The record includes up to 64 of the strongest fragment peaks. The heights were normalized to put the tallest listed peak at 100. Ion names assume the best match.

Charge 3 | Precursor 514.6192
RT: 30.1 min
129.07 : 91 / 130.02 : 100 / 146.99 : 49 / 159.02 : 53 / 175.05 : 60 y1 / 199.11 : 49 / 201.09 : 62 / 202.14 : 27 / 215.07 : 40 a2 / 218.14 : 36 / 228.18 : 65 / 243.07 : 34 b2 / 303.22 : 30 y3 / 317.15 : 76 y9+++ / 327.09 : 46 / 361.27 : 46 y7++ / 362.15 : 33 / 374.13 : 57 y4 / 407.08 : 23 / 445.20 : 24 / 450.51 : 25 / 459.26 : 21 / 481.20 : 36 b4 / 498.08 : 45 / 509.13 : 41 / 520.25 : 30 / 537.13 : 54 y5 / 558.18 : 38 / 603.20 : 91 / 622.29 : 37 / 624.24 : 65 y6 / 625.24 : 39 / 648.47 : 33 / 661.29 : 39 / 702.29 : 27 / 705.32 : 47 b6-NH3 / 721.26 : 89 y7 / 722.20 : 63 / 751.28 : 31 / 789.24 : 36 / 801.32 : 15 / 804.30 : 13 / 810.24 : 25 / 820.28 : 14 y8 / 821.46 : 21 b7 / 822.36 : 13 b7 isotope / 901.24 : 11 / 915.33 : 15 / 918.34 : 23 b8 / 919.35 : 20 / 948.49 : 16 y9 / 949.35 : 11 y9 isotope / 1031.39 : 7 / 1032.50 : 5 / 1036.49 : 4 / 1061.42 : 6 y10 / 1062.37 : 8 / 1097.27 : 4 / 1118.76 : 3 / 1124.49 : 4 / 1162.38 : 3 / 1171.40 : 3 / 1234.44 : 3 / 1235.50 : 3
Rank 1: LETHIKVPSYAAGR [99%]
Modifications: none | Elemental formula: C69H112N20O20 | Calculated mass: 1540.8362 Da | Mass error: -0.3 ppm | Explained intensity: 34% | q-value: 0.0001 | Observed mass: 1540.836 Da

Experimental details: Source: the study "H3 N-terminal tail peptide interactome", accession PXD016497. The analysed material came from Xenopus laevis. Recorded for this sample: material: egg extract; extract: biotinylated H3.3 N-terminal tail peptide pull-down, streptavidin beads. Enzymatic digestion was performed using trypsin. Setup: Orbitrap Fusion, HCD. Fragment masses are of low resolution, good to about 0.5 m/z.